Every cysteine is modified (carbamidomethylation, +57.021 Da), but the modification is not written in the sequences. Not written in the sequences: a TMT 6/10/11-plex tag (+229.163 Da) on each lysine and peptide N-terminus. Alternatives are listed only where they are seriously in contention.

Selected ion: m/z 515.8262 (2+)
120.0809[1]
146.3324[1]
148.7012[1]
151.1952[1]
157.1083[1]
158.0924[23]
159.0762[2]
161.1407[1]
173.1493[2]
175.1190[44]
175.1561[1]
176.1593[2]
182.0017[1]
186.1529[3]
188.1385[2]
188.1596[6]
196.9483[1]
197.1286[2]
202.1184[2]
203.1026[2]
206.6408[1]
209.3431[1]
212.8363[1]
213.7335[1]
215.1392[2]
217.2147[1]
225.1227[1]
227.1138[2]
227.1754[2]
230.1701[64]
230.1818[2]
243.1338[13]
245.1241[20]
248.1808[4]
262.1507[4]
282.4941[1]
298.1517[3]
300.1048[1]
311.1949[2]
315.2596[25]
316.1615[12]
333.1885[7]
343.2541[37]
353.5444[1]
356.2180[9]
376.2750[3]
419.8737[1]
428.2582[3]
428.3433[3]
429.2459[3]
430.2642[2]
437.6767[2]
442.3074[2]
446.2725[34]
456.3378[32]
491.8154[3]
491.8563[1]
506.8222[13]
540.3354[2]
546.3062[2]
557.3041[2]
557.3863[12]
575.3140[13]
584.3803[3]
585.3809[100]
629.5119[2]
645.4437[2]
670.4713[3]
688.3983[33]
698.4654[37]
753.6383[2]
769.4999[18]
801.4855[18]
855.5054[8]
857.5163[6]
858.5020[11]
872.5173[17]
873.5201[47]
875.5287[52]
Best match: LLELASR
Conf.: low, 60%
Runners-up: LIEIASR - very low, 35%
Neutral mass: 1029.638 Da
Peaks accounted for under the best match:
157.1083 y_1-H2O
158.0924 y_1-NH3
159.0762 int(AS)
175.1190 y_1
215.1392 int(LE-CO)
225.1227 int(LE-H2O)
230.1701 tag ion
243.1338 int(LE)
245.1241 y_2-NH3
262.1507 y_2
315.2596 a_1
316.1615 y_3-NH3
333.1885 y_3
343.2541 b_1
356.2180 int(LEL)
428.2582 y_4-H2O
428.3433 a_2
429.2459 y_4-NH3
446.2725 y_4
456.3378 b_2
506.8222 prec-H2O++
557.3041 y_5-H2O
557.3863 a_3
575.3140 y_5
585.3809 b_3
670.4713 a_4
688.3983 y_6
698.4654 b_4
769.4999 b_5

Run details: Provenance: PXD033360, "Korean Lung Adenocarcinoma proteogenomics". Material from Homo sapiens was analysed. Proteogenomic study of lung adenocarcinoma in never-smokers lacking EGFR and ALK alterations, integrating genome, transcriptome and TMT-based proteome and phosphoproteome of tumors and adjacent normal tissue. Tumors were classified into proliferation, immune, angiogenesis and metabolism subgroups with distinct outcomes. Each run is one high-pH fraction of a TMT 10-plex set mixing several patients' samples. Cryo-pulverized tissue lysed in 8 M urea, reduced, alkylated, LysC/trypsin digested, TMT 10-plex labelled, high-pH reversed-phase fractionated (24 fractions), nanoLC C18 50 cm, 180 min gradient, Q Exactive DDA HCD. The sample: material: lung tissue; clinical group: never-smoker lung adenocarcinoma without EGFR or ALK alteration; extract: tryptic peptides, high-pH reversed-phase fraction, global proteome; fraction: 10. Digestion of the proteins employed trypsin. MS2 spectra: HCD, acquired on Q Exactive.